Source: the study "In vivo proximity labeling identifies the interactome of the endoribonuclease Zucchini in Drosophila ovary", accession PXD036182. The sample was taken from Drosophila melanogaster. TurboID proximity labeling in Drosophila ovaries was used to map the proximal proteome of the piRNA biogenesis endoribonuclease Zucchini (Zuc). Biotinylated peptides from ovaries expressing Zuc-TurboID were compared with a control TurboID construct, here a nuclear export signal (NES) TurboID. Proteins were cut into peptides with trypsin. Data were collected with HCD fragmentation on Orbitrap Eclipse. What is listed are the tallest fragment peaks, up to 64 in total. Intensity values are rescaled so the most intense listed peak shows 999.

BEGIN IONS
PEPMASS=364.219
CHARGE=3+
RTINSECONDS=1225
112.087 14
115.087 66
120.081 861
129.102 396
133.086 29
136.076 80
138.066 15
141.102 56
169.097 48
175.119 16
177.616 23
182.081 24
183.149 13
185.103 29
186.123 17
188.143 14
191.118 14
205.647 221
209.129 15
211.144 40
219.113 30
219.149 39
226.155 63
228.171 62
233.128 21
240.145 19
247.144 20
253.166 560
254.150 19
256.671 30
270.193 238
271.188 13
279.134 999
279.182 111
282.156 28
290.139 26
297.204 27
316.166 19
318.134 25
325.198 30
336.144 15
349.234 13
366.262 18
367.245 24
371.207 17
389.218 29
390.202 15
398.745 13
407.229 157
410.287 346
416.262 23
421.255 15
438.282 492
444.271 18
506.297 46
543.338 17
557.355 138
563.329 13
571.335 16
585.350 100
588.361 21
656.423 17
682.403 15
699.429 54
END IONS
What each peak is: y_1 182.08, y_2 279.13, y_3 407.23, y_4 506.30, b_2 270.19, b_3 367.25, b_4 438.28, b_5 585.35, y_3-18 389.22, y_3-17 390.20, b_2-17 253.17, b_3-18 349.23, b_3-18^2+ 175.12, b_4-17 421.26, a_4 410.29, a_5 557.36, int. PA-28 141.10, int. PA 169.10, int. AF-28 191.12, int. AF 219.11, int. FV-28 219.15, int. KP 226.16, int. VK 228.17, int. FV 247.14, int. PAF 316.17, int. RPA 325.20, R-17 immonium 112.09, F immonium 120.08, Y immonium 136.08
Assignment: LRPAFVKPY
Estimated confidence: firm
Other candidates: none
Chemical formula: C54H83N13O11
Calculated monoisotopic mass: 1089.6335 Da
Intensity explained: 76%
Cleavages seen: 7 of 8
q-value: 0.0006
Source protein: acetyl-CoA C-acyltransferase (Mtpbeta, Q9W1H8)
Protein positions: 283-291
Organism: Drosophila melanogaster
Peptide ends: one end was not made by the enzyme